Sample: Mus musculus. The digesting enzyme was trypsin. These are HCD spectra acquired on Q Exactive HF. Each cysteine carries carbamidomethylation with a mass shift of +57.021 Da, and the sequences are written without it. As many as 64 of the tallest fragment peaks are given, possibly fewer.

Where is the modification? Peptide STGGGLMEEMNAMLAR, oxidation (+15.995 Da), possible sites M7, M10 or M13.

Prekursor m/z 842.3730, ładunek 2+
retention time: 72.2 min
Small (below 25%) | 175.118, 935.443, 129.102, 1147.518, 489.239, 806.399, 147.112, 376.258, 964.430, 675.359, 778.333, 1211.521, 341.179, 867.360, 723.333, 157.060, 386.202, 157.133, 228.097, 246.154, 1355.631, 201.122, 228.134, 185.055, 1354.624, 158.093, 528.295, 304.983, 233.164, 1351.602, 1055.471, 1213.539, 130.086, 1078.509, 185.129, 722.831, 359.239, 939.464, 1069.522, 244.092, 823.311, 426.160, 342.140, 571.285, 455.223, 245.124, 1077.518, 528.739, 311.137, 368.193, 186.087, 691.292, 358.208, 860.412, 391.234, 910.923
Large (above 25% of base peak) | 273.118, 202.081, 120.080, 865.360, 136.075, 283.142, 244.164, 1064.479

The modification is placed on M7, which gives STGGGLM(+15.99)EEMNAMLAR. The modification must be on M7, not on M10, to fit y7 at 806.399, y8 at 935.443 and y9 at 1064.479. Agreement with y7 at 806.399, y8 at 935.443 and y9 at 1064.479 is found for M7 but not for M13.

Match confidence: secure
Explained peaks: 158.093: y1-17 | 175.118: y1 | 228.097: b3-18 | 246.154: y2 | 342.140: b5-18 | 359.239: y3 | 455.223: b6-18 | 675.359: y6 | 806.399: y7 | 935.443: y8 | 1064.479: y9 | 1147.518: y10-64 | 1211.521: y10
Likely co-fragmented peptide: FYDQLNHHIFELVSSSDANER (3+, m/z 841.06): 311.137: b2 | 489.239: y4 | 778.333: y7 | 865.360: y8 | 964.430: y9 | 1055.471: b8 | 1077.518: y10